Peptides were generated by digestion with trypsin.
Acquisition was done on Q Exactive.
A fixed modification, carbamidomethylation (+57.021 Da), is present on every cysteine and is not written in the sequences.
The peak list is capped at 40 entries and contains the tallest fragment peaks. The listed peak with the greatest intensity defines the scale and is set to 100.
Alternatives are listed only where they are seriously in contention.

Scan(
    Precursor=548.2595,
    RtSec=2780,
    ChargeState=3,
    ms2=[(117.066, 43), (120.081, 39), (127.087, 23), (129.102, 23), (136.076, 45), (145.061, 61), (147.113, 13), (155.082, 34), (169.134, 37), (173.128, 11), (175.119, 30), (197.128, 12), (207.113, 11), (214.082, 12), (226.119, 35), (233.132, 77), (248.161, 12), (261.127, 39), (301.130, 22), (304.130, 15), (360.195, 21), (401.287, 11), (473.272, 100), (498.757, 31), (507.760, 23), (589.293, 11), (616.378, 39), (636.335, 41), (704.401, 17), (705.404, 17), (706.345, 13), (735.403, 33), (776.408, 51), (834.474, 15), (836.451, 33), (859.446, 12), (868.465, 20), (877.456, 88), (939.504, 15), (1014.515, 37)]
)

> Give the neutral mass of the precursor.
Multiplying (m/z − 1.00728) by 3 gives a neutral mass of 1641.757 Da.

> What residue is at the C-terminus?
Arginine, R.

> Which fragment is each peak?
175.12 y1, 401.29 y3, 616.38 y6, 776.41 y7, 877.46 y8, 1014.52 y9, 507.76 y9(2+), 589.29 y10(2+), 706.35 y12(2+), 145.06 b2, 859.45 y8-H2O, 498.76 y9-H2O(2+), 214.08 b3-H2O, 117.07 a2, 301.13 int(YH), 120.08 Imm-F, 136.08 Imm-Y

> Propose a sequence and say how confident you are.
SGSSFYHTCGGTLIR
Conf.: high, 99%
Another precursor seems to contribute: M[+15.9949]LVVYPQTK (2+), giving 147.11 y1, 248.16 y2, 261.13 b2, 360.20 b3, 473.27 y4, 636.34 y5, 735.40 y6, 834.47 y7